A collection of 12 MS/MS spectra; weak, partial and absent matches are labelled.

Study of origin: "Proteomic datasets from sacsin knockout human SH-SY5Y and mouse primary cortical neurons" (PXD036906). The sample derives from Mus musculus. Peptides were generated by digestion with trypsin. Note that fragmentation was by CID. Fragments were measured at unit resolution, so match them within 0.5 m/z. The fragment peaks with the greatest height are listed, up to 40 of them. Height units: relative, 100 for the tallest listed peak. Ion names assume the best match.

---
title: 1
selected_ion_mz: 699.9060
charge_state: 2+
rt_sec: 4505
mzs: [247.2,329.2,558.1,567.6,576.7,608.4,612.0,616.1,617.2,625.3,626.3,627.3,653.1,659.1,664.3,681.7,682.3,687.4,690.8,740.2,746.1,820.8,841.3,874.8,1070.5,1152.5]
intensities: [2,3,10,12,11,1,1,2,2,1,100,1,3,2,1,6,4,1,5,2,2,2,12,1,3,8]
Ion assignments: 247.2 [y2 +VE]; 558.1 [y5 +PTL]; 1070.5 [y10]; 329.2 [b1 +(+229.16)-V]; 653.1 [b4 +PQV]; 740.2 [b5 +S]; 841.3 [b6 +T]; 1152.5 [b9 +PTL]; 690.8 [parent-H2O²⁺]
Candidate sequences:
1) (+229.16)-VPQVSTPTLVE (confident)
PTMs: a TMT 6/10/11-plex tag on the N-terminus
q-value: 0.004

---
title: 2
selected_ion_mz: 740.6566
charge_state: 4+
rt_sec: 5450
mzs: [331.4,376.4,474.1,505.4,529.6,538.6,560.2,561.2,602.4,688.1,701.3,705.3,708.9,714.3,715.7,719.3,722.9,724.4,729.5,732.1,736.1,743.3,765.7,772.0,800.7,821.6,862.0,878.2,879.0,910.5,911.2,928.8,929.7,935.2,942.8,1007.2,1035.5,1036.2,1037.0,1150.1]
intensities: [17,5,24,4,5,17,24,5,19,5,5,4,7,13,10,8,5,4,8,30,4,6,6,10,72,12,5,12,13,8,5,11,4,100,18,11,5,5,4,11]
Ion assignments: 376.4 [y1 +K(+229.16)]; 505.4 [y2 +E]; 331.4 [y3²⁺ +R]; 474.1 [y6²⁺ +GLD]; 538.6 [y7²⁺ +E]; 708.9 [y10²⁺ +VLE]; 765.7 [y11²⁺ +L]; 879.0 [y13²⁺ +PE]; 935.2 [y14²⁺ +N]; 743.3 [y15³⁺ +K(+229.16)]; 800.7 [y17³⁺ +GD]; 560.2 [b4]; 732.1 [b6 +GD]; 602.4 [b8²⁺ +K(+229.16)N]; 715.7 [b10²⁺ +PE]; 772.0 [b11²⁺ +L]; 821.6 [b12²⁺ +V]; 878.2 [b13²⁺ +L]; 942.8 [b14²⁺ +E]; 1007.2 [b15²⁺ +E]; 1035.5 [b16²⁺ +G]; 714.3 [b6-H2O]; 736.1 [parent-H2O⁴⁺]; 561.2 [b4 13C]
Candidate sequences:
1) (+229.16)-GGTDGDK(+229.16)NPELVLEEGLDREK(+229.16) via the M+1 peak (confident)
PTMs: a TMT 6/10/11-plex tag on the N-terminus, a TMT 6/10/11-plex tag on K7 and a TMT 6/10/11-plex tag on K21
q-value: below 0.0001

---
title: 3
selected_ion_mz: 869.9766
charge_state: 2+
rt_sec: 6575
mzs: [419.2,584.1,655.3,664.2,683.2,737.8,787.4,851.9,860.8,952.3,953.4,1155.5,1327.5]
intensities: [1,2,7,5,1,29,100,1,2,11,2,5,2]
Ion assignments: 584.1 [y5]; 683.2 [y6 +V]; 952.3 [y9 +PAT]; 787.4 [b5]; 1155.5 [b9]; 1327.5 [b11 +TA]; 953.4 [y9 13C]
Candidate sequences:
1) (+229.16)-SEVEIPATVTAFVF (probable)
PTMs: a TMT 6/10/11-plex tag on the N-terminus
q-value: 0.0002

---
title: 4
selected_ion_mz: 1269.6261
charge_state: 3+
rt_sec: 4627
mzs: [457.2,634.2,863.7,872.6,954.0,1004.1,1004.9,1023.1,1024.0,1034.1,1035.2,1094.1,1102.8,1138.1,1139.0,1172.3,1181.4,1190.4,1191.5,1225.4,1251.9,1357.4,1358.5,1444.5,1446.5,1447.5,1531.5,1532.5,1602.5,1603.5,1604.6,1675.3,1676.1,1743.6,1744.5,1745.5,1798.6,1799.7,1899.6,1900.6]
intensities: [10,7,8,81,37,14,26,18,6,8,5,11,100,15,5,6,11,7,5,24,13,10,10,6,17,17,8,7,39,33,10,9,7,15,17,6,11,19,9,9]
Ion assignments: 634.2 [y6]; 1034.1 [y10]; 1190.4 [y12 +GV]; 1446.5 [y15 +GAQ]; 1743.6 [y18 +PSI]; 872.6 [y18²⁺]; 954.0 [y19²⁺ +Y]; 1004.9 [y20²⁺ +T]; 1102.8 [y22²⁺ +PV]; 1138.1 [y23²⁺ +A]; 1225.4 [y25²⁺ +SS]; 1675.3 [y34²⁺]; 1799.7 [b16]; 1444.5 [b27²⁺]; 1181.4 [y24²⁺ or b21²⁺]; 1035.2 [y10 13C]; 1191.5 [y12 13C]; 1447.5 [y15 13C]; 1744.5 [y18 13C]
Candidate sequences:
1) (+229.16)-N(+0.98)IPGFNNSGNISSAPVTYPSIGAQGVNNTASGNNSR (unlikely)
2) (+229.16)-NIPGFNNSGNISSAPVTYPSIGAQGVNNTASGNNSR via the M+1 peak (unlikely)
3) (+229.16)-NIPGFN(+0.98)NSGNISSAPVTYPSIGAQGVNNTASGNNSR (unlikely)
Deamidation and a 13C precursor both add about 1 Da.

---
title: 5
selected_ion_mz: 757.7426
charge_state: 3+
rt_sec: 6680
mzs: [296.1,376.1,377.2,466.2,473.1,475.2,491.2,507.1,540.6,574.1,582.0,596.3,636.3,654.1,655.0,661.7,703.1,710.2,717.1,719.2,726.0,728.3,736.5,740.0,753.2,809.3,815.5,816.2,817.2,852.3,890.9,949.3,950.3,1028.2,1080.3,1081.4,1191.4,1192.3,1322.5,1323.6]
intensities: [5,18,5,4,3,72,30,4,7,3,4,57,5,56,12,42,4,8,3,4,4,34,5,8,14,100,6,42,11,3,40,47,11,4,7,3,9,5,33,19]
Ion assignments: 376.1 [y1 +K(+229.16)]; 491.2 [y2 +D]; 654.1 [y3 +Y]; 753.2 [y4 +V]; 852.3 [y5 +V]; 949.3 [y6 +P]; 475.2 [y6²⁺]; 1080.3 [y7 +M]; 540.6 [y7²⁺]; 728.3 [y10²⁺ +PDY]; 717.1 [b4]; 816.2 [b5 +V]; 1028.2 [b7 +PD]; 1191.4 [b8 +Y]; 596.3 [b8²⁺]; 1322.5 [b9 +M]; 661.7 [b9²⁺]; 710.2 [b10²⁺ +P]; 809.3 [b12²⁺ +VV]; 890.9 [b13²⁺ +Y]; 473.1 [y2-H2O]; 719.2 [y10-H2O²⁺]; 377.2 [y1 13C]; 655.0 [y3 13C]; 817.2 [b5 13C]; 950.3 [y6 13C]; 1081.4 [y7 13C]; 1192.3 [b8 13C]; 1323.6 [b9 13C]
Candidate sequences:
1) (+229.16)-PNYIVPDYMPVVYDK(+229.16) (confident)
PTMs: a TMT 6/10/11-plex tag on the N-terminus and a TMT 6/10/11-plex tag on K15
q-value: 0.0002

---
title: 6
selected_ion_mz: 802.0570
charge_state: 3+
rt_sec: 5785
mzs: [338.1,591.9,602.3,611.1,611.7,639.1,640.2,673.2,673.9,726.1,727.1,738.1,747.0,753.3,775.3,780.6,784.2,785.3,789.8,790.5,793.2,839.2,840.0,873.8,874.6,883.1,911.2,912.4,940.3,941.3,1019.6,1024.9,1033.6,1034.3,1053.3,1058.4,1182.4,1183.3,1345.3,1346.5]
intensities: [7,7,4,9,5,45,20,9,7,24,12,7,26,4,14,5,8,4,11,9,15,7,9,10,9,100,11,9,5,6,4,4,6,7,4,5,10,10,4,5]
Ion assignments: 338.1 [y2 +YR]; 639.1 [y5 +PGF]; 726.1 [y6 +S]; 911.2 [y8 +GQ]; 1058.4 [y9 +M(+15.99)]; 611.1 [y10²⁺ +Y]; 789.8 [y13²⁺ +DLE]; 738.1 [b4]; 940.3 [b6 +SD]; 1053.3 [b7 +L]; 1182.4 [b8 +E]; 1345.3 [b9 +Y]; 673.2 [b9²⁺]; 747.0 [b10²⁺ +M(+15.99)]; 775.3 [b11²⁺ +G]; 839.2 [b12²⁺ +Q]; 883.1 [b13²⁺ +S]; 780.6 [y13-H2O²⁺]; 873.8 [b13-H2O²⁺]; 640.2 [y5 13C]; 727.1 [y6 13C]
Candidate sequences:
1) (+229.16)-TFIFSDLEYM(+15.99)GQSPGFYR via the M+1 peak (confident)
PTMs: a TMT 6/10/11-plex tag on the N-terminus and oxidation on M10
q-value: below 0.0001

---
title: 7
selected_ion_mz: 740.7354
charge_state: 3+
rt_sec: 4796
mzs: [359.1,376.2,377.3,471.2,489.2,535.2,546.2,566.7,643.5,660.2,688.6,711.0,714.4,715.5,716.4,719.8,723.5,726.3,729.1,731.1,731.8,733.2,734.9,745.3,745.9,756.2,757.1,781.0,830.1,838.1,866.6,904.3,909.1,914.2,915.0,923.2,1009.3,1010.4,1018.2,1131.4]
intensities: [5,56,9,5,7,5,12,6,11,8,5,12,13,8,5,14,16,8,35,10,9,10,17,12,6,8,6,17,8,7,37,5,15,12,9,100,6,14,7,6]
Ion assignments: 376.2 [y1 +K(+229.16)]; 489.2 [y2 +I]; 546.2 [y3 +G]; 660.2 [y4 +N]; 733.2 [y11²⁺]; 756.2 [b5]; 1018.2 [b7 +FD]; 1131.4 [b8 +I]; 745.3 [b11²⁺ +N(+0.98)NE]; 781.0 [b12²⁺ +A]; 838.1 [b13²⁺ +N]; 866.6 [b14²⁺ +G]; 923.2 [b15²⁺ +I]; 359.1 [y1-NH3]; 714.4 [y5-NH3]; 734.9 [parent-H2O³⁺]; 377.3 [y1 13C]
Candidate sequences:
1) (+229.16)-IQEGVFDIN(+0.98)NEANGIK(+229.16) (possible)
2) (+229.16)-IQEGVFDINN(+0.98)EANGIK(+229.16) (possible)
These differ only in where the modification sits.

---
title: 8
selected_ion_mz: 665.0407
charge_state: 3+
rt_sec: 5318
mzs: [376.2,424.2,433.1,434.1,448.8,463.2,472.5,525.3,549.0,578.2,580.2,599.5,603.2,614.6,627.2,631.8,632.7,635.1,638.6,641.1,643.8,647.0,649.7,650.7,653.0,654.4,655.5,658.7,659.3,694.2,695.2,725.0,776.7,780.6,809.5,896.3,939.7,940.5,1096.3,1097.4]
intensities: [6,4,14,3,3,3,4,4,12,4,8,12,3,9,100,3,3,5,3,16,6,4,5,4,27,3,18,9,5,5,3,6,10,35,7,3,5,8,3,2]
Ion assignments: 376.2 [y1 +K(+229.16)]; 433.1 [y2 +G]; 580.2 [y3 +F]; 694.2 [y4 +N]; 896.3 [y6 +TT]; 603.2 [y9²⁺ +PLV]; 1096.3 [b8]; 549.0 [b8²⁺]; 599.5 [b9²⁺ +T]; 780.6 [b12²⁺ +TNF]; 658.7 [parent-H2O³⁺]; 434.1 [y2 13C]; 1097.4 [b8 13C]
Candidate sequences:
1) (+229.16)-LDDVDPLVTTNFGK(+229.16) via the M+1 peak (probable)
PTMs: a TMT 6/10/11-plex tag on the N-terminus and a TMT 6/10/11-plex tag on K14
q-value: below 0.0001

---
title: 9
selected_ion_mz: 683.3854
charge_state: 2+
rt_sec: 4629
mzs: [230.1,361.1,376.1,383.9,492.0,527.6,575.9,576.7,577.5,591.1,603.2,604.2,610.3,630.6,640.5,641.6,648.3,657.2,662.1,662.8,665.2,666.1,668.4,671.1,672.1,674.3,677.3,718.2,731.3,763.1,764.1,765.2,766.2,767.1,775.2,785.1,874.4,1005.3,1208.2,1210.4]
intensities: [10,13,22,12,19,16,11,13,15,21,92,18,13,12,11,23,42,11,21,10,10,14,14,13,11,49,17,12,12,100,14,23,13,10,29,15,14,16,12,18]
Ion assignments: 376.1 [y1 +K(+229.16)]; 603.2 [y3 +NL]; 718.2 [y4 +N(+0.98)]; 775.2 [y5 +G]; 874.4 [y6 +V]; 1005.3 [y7 +M]; 361.1 [b1 +(+229.16)-M]; 492.0 [b2 +M]; 591.1 [b3 +V]; 648.3 [b4 +G]; 763.1 [b5 +N(+0.98)]; 674.3 [parent-H2O²⁺]; 604.2 [y3 13C]; 764.1 [b5 13C]
Candidate sequences:
1) (+229.16)-MMVGN(+0.98)NLK(+229.16) (confident)
PTMs: a TMT 6/10/11-plex tag on the N-terminus, deamidation on N5 and a TMT 6/10/11-plex tag on K8
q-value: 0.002

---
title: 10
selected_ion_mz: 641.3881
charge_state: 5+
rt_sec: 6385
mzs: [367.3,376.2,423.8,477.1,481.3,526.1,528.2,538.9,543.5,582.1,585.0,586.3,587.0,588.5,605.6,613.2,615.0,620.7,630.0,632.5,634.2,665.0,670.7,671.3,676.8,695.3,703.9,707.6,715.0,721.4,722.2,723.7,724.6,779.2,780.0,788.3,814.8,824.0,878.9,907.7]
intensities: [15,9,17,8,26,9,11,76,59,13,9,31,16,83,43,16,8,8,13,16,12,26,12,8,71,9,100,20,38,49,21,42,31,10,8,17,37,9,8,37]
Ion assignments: 376.2 [y1 +K(+229.16)]; 367.3 [y2²⁺ +K(+229.16)]; 423.8 [y3²⁺ +I]; 481.3 [y4²⁺ +D]; 538.9 [y5²⁺ +D]; 526.1 [y10³⁺]; 665.0 [b8²⁺]; 721.4 [b9²⁺ +L]; 814.8 [b10²⁺ +W]; 878.9 [b11²⁺ +E]; 907.7 [b12²⁺ +G]
Candidate sequences:
1) (+229.16)-K(+229.16)N(+0.98)GLTLIELWEGLTVDDIK(+229.16)K(+229.16) (probable)
PTMs: a TMT 6/10/11-plex tag on the N-terminus, a TMT 6/10/11-plex tag on K1, deamidation on N2, a TMT 6/10/11-plex tag on K19 and a TMT 6/10/11-plex tag on K20
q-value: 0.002

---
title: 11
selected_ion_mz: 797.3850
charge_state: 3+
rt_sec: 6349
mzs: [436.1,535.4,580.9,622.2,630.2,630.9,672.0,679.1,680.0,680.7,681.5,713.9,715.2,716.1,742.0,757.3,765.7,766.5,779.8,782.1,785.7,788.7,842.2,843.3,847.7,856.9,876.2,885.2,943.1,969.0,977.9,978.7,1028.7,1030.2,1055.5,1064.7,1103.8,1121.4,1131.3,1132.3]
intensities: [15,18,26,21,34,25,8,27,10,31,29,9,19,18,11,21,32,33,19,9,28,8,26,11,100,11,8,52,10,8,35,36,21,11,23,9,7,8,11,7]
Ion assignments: 436.1 [y4]; 622.2 [y5 +W]; 679.1 [y6 +G]; 842.2 [y7 +Y]; 943.1 [y8 +T]; 1030.2 [y9 +S]; 1131.3 [y10 +T]; 680.7 [b10²⁺]; 885.2 [b14²⁺]; 977.9 [b15²⁺ +W]; 1028.7 [b16²⁺ +T]; 1121.4 [b18²⁺ +AN]; 765.7 [b12-H2O²⁺]; 969.0 [b15-H2O²⁺]; 630.2 [b4 or b9²⁺]; 680.0 [y6 13C]; 843.3 [y7 13C]; 1132.3 [y10 13C]
Candidate sequences:
1) (+229.16)-LVTSPC(+57.02)C(+57.02)IVTSTYGWTANM (probable)
PTMs: a TMT 6/10/11-plex tag on the N-terminus, carbamidomethylation on C6 and carbamidomethylation on C7
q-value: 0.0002

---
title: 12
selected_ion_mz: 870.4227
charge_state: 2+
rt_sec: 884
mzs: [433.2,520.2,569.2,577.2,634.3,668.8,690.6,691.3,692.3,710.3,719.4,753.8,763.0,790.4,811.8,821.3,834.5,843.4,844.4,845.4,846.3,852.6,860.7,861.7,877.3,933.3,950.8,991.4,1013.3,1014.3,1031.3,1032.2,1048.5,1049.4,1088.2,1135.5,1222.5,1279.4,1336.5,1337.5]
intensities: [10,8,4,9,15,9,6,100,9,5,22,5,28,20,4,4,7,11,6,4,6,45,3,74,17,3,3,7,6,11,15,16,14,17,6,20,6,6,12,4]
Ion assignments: 433.2 [y2 +GK(+229.16)]; 520.2 [y3 +S]; 634.3 [y5 +GG]; 691.3 [y6 +G]; 790.4 [y7 +V]; 877.3 [y8 +S]; 991.4 [y9 +N]; 1048.5 [y10 +G]; 1135.5 [y11 +S]; 1222.5 [y12 +S]; 1336.5 [y14 +GG]; 668.8 [y14²⁺]; 719.4 [y15²⁺ +T]; 763.0 [y16²⁺ +S]; 1049.4 [b12]; 710.3 [y15-H2O²⁺]; 753.8 [y16-H2O²⁺]; 846.3 [b10-NH3]; 933.3 [b11-NH3]; 1031.3 [b12-H2O]; 1032.2 [b12-NH3]; 1088.2 [b13-H2O]; 577.2 [y4 or a7]; 861.7 [parent-H2O²⁺]; 1337.5 [y14 13C]
Candidate sequences:
1) TNSTGGSSGNSVGGGSGK(+229.16) (confident)
PTMs: a TMT 6/10/11-plex tag on K18
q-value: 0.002